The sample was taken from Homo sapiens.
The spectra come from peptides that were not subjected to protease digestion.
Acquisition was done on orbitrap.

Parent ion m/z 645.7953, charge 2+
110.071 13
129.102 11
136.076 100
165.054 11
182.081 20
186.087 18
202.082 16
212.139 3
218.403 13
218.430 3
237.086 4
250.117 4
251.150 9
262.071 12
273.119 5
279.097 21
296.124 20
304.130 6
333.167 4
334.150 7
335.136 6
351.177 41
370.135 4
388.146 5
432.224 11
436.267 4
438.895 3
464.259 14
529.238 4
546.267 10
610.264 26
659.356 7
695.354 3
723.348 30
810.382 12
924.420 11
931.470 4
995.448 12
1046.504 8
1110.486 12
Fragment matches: 182.08 y1 +Y | 296.12 y2 +N | 610.26 b5 | 723.35 b6 +I | 810.38 b7 +S | 924.42 b8 +N | 995.45 b9 +A | 279.10 y2-NH3 | 212.14 b2-CH4SO | 546.27 b5-CH4SO | 695.35 a6 | 186.09 int. NA | 202.08 int. SN | 273.12 int. SNA | 335.14 int. NGY | 136.08 imm Y
Rank 1: KM(ox)NGYISNANY (prob. 99%)
Modified residues: oxidation on M2
Molecular formula: C55H83N15O19S
Share of listed intensity explained: 60%
Bonds covered: 6 of 10
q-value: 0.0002
Source protein: DNA mismatch repair protein Mlh1 (MLH1, P40692)
Location: 241-251
Protein's organism: Homo sapiens
Residues whose order the peaks leave open: K1-Y5